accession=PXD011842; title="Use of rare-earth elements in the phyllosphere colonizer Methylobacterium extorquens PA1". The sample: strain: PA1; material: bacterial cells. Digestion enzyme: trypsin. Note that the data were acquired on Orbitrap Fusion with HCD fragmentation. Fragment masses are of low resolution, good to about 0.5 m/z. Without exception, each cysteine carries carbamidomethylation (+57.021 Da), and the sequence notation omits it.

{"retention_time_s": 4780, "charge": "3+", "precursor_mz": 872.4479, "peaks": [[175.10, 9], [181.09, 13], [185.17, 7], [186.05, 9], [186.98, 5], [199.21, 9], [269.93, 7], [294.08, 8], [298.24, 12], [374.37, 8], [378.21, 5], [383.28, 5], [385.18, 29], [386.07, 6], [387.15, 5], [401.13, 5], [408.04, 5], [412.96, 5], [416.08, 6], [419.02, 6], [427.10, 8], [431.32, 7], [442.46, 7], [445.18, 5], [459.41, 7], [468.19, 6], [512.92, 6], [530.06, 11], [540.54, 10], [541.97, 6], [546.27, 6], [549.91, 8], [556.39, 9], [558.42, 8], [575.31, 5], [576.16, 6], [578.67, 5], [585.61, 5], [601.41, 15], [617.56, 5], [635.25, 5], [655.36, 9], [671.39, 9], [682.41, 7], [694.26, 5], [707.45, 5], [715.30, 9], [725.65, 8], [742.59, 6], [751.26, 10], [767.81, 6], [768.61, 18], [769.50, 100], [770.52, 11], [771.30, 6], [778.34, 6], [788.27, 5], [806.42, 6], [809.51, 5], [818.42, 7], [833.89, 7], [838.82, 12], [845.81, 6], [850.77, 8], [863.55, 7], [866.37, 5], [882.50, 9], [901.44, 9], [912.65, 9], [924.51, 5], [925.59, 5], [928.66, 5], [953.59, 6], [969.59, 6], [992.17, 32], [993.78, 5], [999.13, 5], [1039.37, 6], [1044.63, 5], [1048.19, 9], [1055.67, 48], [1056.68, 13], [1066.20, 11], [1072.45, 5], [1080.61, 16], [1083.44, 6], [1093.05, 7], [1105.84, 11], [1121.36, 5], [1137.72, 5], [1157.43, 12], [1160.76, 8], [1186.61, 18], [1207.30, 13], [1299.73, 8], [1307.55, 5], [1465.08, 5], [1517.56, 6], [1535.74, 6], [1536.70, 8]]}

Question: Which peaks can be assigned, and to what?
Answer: 175.10 is y_1, 601.41 is y_5, 769.50 is y_7, 385.18 is y_7++, 882.50 is y_8, 1080.61 is y_10, 818.42 is y_15++, 1207.30 is y_22++, 838.82 is y_23+++, 546.27 is b_5, 1307.55 is b_12, 1535.74 is b_14, 768.61 is b_14++, 1157.43 is b_22++, 185.17 is b_2-H2O, 186.05 is b_2-NH3, 298.24 is b_3-H2O, 655.36 is y_6-NH3 or y_12++, 770.52 is y_7 isotope

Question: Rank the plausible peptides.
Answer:
- TTLDDLALHPDDEVPTLPAAVQQR 0.99